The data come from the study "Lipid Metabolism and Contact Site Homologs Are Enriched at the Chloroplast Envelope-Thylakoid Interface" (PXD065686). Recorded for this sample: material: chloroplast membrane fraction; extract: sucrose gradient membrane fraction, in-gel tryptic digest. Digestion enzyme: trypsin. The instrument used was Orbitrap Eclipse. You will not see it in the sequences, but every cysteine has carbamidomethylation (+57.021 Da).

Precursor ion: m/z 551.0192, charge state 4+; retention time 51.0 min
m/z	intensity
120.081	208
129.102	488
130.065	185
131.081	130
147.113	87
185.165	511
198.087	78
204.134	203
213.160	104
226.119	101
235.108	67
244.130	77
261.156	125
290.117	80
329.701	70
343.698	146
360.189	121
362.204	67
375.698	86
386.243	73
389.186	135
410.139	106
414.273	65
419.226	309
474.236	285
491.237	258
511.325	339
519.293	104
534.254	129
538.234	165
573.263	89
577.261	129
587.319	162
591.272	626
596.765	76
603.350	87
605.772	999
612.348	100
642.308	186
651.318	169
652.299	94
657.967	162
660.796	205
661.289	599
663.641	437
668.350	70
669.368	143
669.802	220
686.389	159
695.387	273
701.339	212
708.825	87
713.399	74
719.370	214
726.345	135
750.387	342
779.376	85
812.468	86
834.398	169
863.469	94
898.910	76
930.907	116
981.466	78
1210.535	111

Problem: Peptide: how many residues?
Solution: Length: 21 residues.

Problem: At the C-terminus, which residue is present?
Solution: It is lysine (K).

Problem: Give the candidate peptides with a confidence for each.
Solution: VIKDFM(+15.99)IQGGDFDKGN(+0.98)GTGGK
Estimated confidence: 0.99

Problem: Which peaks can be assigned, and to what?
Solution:
- 605.772: y13 2+
- 591.272: y7
- 661.289: y14-NH3 2+
- 185.165: a2
- 129.102: y1-H2O
- 663.641: y19 3+
- 750.387: b6
- 419.226: y5
- 491.237: y10 2+
- 669.802: y14 2+
- 719.370: y8
- 701.339: y20 3+
- 120.081: Imm-F
- 660.796: y14-H2O 2+
- 204.134: y2
- 834.398: y9
- 538.234: int. KDFM(+15.99)
- 686.389: b6-CH4SO
- 726.345: y15 2+
- 389.186: int. M(+15.99)IQ
- 131.081: y3 2+
- 534.254: y6
- 577.261: y12 2+
- 261.156: y3
- 360.189: y8 2+
- 930.907: y18 2+
- 1210.535: y13
- 410.139: int. DFM(+15.99)
- 213.160: b2
- 863.469: b7
- 573.263: y7-H2O
- 147.113: y1
- 603.350: b5
- 375.698: b6 2+
- 981.466: y10
- 244.130: y3-NH3
- 596.765: y13-H2O 2+
- 898.910: y18-CH4SO 2+
- 362.204: y4

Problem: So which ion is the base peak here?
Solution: The ion y13 2+ accounts for m/z 605.772: the last 13 residues (GGDFDKGNGTGGK), charge 2+.

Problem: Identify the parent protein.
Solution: Peptidyl-prolyl cis-trans isomerase (KIW84_066604, A0A9D5ABT5, Pisum sativum), residues 137 to 157.